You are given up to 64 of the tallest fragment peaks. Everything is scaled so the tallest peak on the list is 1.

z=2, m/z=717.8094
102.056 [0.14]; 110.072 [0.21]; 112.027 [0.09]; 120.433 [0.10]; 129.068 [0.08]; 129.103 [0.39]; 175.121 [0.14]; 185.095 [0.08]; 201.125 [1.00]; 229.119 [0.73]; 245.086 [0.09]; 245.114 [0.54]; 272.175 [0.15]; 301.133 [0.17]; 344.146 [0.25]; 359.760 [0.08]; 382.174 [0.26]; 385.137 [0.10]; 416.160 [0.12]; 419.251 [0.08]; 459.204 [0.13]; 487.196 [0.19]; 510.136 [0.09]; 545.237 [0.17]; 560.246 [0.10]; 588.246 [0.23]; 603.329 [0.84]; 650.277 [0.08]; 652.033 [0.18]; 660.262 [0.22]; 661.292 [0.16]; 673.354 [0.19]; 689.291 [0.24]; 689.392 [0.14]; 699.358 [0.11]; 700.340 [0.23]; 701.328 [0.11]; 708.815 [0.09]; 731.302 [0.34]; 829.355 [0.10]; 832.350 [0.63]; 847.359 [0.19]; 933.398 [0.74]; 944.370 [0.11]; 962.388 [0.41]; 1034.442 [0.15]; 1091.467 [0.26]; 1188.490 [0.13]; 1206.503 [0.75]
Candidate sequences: {"VEDGTTTADYHPE": "99%"}
Molecular formula: C60H87N15O26; Error: +6.7 ppm; Intensity explained: 58%; Backbone bonds with an ion: 10 of 12; Specificity: one end was not made by the enzyme
Peak identities:
102.056	imm. E
110.072	imm. H
201.125	a2+
229.119	b2+
245.114	y2+
301.133	int YH
344.146	b3+
382.174	y3+
416.160	int DYH
487.196	int ADYH
545.237	y4+
660.262	y5+
731.302	y6+
832.350	y7+
933.398	y8+
1034.442	y9+
1091.467	y10+
1188.490	y11-H2O+
1206.503	y11+

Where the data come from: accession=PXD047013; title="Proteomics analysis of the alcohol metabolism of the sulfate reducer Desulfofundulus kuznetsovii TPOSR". Sample source (organism): Desulfofundulus sp. TPOSR. Sample details: strain: TPOSR (DSM 110707); genome: GCF_011393055.1; material: cells; treatment: methanol (20 mM) as electron donor; time: mid-exponential phase. Proteins were subjected to digestion with trypsin. MS/MS on Orbitrap Exploris 480, fragmentation by HCD.